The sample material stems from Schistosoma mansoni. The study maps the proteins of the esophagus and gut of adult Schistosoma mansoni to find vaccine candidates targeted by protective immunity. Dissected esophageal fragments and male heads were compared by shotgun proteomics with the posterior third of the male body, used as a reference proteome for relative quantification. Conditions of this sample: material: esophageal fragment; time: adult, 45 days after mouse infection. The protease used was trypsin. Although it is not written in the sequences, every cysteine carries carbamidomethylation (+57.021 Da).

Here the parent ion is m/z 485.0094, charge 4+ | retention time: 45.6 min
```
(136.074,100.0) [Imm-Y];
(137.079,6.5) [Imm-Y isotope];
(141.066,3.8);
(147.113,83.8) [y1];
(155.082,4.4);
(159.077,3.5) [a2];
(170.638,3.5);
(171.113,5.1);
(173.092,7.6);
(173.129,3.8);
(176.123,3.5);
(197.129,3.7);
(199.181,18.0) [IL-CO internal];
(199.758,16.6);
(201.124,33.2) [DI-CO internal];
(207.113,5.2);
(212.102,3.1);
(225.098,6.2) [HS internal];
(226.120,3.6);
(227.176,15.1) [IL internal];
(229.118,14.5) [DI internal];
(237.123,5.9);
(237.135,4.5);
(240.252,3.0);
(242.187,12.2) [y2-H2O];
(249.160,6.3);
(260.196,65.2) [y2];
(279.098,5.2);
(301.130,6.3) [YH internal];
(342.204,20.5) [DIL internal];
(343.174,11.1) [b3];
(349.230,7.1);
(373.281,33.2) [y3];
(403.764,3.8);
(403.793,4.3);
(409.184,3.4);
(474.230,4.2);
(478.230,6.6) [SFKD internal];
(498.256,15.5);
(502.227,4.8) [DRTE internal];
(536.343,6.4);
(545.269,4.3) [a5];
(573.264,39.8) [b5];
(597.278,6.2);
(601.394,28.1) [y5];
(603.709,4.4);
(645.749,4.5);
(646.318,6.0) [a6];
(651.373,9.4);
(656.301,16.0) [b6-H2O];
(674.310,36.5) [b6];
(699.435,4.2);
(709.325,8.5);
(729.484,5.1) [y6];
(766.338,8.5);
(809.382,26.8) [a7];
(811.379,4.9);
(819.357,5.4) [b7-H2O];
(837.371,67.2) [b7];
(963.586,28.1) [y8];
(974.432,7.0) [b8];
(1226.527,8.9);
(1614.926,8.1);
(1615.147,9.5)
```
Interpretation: ADRTETYHSFKDILLK (99%)
Modifications: none
Molecular formula: C87H137N23O27
Mass error: +1.6 ppm
Intensity explained: 77%
Cleavages seen: 10 of 15
Organism: Schistosoma mansoni
Order not shown by the fragments: A1-R3, T4-E5, S9-F10, D12-I13